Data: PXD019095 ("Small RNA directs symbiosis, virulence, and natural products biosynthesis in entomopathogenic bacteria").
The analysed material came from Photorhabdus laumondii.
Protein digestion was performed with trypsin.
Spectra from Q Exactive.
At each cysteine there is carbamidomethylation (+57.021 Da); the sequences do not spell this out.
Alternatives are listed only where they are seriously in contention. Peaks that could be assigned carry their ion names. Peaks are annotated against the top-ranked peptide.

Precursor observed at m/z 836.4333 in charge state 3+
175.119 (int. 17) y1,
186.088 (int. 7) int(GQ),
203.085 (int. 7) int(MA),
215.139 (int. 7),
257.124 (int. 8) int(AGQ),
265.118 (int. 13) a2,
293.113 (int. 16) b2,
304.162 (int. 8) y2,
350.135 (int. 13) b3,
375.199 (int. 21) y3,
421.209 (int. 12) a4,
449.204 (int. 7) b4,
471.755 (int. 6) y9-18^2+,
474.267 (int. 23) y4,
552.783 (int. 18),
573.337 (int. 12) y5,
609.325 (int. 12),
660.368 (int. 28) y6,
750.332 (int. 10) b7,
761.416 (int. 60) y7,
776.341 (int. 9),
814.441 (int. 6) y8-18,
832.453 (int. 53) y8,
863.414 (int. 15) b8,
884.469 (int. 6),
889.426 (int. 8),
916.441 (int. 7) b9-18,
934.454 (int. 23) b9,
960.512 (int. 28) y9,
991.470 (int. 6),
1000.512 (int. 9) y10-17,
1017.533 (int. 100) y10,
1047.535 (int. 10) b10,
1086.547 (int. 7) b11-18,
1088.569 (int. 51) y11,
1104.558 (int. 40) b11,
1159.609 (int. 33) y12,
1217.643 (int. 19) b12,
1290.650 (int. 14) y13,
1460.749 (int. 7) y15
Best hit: YEGVTEAIAIGLMAAGQATSVVAER
Probability: 0.99
Modifications: none
Bond coverage: 21 of 24
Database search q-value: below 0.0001
Protein: Insecticidal toxin complex protein TccB (GPY51_13265, A0A6L9JTC1)
Location: 1189-1213
Neutral mass: 2506.278 Da
Order taken from the database: Y1-E2, T5-A7